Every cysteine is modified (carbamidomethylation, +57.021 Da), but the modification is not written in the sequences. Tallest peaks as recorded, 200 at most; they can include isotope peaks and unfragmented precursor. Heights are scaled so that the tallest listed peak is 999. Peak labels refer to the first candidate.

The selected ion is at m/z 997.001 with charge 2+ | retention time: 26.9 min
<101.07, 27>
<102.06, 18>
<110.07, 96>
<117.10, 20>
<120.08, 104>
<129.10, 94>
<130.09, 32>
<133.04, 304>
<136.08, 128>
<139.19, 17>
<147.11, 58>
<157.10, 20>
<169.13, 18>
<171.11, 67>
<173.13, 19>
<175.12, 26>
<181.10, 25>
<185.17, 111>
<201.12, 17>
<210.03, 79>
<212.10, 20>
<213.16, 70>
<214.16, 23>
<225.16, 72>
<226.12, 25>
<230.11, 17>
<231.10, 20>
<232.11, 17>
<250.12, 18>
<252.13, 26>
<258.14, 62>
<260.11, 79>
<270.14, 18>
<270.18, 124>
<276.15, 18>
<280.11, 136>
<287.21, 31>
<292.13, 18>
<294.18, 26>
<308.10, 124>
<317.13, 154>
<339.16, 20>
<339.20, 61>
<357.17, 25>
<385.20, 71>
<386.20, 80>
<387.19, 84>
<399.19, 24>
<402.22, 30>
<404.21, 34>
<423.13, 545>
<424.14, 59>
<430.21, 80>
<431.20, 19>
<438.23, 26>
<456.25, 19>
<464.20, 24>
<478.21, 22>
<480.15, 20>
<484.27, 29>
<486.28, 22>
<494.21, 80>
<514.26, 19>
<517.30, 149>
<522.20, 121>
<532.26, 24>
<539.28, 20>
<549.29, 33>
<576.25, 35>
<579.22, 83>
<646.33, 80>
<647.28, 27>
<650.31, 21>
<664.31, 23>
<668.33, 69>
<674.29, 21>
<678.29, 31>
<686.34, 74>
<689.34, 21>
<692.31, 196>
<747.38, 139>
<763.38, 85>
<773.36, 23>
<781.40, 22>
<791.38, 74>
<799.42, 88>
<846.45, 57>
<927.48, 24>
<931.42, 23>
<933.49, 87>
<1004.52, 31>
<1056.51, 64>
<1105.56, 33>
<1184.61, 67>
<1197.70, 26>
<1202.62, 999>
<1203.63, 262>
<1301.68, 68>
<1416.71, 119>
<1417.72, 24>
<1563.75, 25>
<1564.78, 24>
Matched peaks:
1202.62,y11
423.13,int. CFD
133.04,Imm-C(cam)
1203.63,y11 iso1
692.31,b6
317.13,int. GVC
517.30,y4
747.38,y6
280.11,int. CF-CO
308.10,int. CF
270.18,b3
522.20,int. VCFD
1416.71,y13
120.08,Imm-F
129.10,y1-H2O
933.49,y8
763.38,a7
646.33,y5
386.20,y3-H2O
430.21,b4
260.11,int. VC
791.38,b7
1301.68,y12
1184.61,y11-H2O
171.11,b2
258.14,y2-H2O
424.14,int. CFD iso1
147.11,y1
846.45,y7
404.21,y3
1105.56,y10
130.09,y1-NH3
1004.52,y9
402.22,a4
101.07,Imm-Q
252.13,int. PTA-H2O
357.17,int. PTAS
1417.72,y13 iso1
464.20,int. GVCF
664.31,a6
773.36,b7-H2O
674.29,b6-H2O
231.10,int. TE
157.10,int. GV
456.25,int. PTASV
173.13,int. VT-CO
276.15,y2
270.14,int. PTA
102.06,Imm-E
201.12,int. VT
232.11,int. VC-CO
Top hit: LGVCFDVPTASVTEIQEK
ID confidence: 99%
Mods: only the fixed ones | Molecular formula: C87H141N21O30S | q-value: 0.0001 | Protein: Nucleolar RNA helicase 2 (DDX21, Q9NR30) | Neutral mass: 1991.987 Da | Order taken from the database: L1-G2

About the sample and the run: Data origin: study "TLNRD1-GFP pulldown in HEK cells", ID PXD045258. Sample from Homo sapiens. Peptides were produced with trypsin as the protease. For these measurements the instrument was Orbitrap Fusion Lumos and fragmentation was done by HCD.